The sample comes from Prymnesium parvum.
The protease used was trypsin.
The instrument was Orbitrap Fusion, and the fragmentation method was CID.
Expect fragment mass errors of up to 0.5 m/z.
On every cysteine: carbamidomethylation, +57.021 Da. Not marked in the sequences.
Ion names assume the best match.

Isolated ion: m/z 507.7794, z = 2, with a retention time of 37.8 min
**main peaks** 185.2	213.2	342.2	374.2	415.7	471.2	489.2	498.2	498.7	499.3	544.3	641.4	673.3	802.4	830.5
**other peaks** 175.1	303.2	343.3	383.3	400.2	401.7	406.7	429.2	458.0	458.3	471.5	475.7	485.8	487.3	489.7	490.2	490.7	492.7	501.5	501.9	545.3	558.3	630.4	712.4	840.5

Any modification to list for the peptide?
None to report.

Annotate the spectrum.
* 802.4 = y_7
* 498.7 = precursor-H2O 2+
* 374.2 = y_3
* 213.2 = b_2
* 185.2 = a_2
* 673.3 = y_6
* 544.3 = y_5
* 641.4 = b_6
* 342.2 = b_3
* 471.2 = b_4
* 303.2 = y_2
* 175.1 = y_1
* 487.3 = y_4
* 712.4 = b_7
* 401.7 = y_7 2+
* 840.5 = b_8
* 458.3 = y_8 2+
* 545.3 = y_5 iso1

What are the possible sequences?
VLEEGIAQR (confidence 99%)

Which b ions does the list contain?
b2, b3, b4, b6, b7 and b8.